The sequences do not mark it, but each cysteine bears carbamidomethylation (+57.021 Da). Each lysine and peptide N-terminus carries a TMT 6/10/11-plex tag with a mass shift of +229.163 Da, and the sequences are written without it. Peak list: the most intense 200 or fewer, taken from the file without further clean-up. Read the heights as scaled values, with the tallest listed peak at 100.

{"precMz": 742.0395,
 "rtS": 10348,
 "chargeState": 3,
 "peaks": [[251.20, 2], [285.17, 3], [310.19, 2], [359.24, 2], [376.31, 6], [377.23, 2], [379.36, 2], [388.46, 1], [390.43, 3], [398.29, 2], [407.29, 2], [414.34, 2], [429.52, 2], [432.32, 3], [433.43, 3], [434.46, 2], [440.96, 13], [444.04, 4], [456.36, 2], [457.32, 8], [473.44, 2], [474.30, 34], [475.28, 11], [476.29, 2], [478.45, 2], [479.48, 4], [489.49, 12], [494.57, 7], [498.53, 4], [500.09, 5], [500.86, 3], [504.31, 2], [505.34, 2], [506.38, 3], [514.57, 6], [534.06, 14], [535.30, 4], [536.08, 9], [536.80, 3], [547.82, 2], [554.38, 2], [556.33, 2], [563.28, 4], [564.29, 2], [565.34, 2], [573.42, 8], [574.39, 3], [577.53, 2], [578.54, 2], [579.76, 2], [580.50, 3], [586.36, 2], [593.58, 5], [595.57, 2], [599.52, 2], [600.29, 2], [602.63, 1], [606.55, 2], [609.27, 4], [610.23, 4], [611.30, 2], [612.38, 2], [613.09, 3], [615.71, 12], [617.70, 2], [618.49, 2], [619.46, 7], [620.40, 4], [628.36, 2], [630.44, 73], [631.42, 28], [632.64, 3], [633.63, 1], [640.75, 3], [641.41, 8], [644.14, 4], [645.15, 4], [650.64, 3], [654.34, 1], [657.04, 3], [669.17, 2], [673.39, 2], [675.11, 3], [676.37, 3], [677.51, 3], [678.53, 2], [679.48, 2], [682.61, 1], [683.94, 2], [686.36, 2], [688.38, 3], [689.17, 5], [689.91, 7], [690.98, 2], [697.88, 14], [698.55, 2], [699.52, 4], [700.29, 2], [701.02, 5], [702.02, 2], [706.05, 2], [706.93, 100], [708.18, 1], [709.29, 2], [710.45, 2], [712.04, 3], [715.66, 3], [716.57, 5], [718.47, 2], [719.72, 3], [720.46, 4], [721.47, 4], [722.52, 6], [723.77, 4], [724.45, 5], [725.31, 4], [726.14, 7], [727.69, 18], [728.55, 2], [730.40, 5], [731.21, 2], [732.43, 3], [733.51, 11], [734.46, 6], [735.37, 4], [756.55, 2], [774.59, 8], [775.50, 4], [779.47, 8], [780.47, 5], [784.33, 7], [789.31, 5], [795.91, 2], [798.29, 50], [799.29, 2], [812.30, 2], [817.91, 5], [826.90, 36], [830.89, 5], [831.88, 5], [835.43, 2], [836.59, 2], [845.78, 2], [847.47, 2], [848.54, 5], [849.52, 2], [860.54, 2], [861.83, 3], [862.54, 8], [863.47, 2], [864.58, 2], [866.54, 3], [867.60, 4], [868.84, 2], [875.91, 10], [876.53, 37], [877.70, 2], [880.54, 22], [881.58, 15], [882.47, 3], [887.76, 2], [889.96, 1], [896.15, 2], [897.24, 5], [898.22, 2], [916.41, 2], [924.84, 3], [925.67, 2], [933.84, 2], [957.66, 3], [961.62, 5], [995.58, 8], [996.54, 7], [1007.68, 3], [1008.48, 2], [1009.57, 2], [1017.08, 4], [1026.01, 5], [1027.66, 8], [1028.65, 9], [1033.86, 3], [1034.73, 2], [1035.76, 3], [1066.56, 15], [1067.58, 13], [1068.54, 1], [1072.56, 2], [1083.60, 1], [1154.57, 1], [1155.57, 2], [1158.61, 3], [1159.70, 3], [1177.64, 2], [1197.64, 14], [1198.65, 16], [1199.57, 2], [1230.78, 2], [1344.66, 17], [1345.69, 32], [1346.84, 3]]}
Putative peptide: EFLCSEAMFHLGVPTTR 0.99
Modifications: only the fixed ones | Molecular formula: C96[13C]4H155N24[15N]O28S2 | Monoisotopic mass: 2223.1019 Da | Share of listed intensity explained: 34% | From protein: Protein adenylyltransferase SelO, mitochondrial (SELENOO, Q9BVL4) | Order not shown by the fragments: E1-F2, H10-L11, P14-R17
Fragment annotation: y8(2+) (440.96) | y4 (474.30) | y4+i (475.28) | b2 (506.38) | b7(2+) (534.06) | y14(3+) (536.08) | y5 (573.42) | y5+i (574.39) | y11(2+) (615.71) | b3 (619.46) | y6 (630.44) | y6+i (631.42) | b4 (779.47) | b4+i (780.47) | b11(2+) (798.29) | y8-18 (862.54) | y8-18+i (863.47) | b5 (866.54) | b13(2+) (875.91) | y8 (880.54) | y8+i (881.58) | b6 (995.58) | y9 (1027.66) | b7 (1066.56) | y10 (1158.61) | b8 (1197.64) | b9 (1344.66)

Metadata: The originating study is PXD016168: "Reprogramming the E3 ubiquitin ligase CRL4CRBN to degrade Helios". The sample was taken from Homo sapiens. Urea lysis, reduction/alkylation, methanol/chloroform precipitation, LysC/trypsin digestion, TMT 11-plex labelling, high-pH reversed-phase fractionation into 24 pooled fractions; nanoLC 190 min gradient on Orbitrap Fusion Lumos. Digested with trypsin. The instrument was Orbitrap Fusion Lumos, and the fragmentation method was CID. Expect fragment mass errors of up to 0.5 m/z.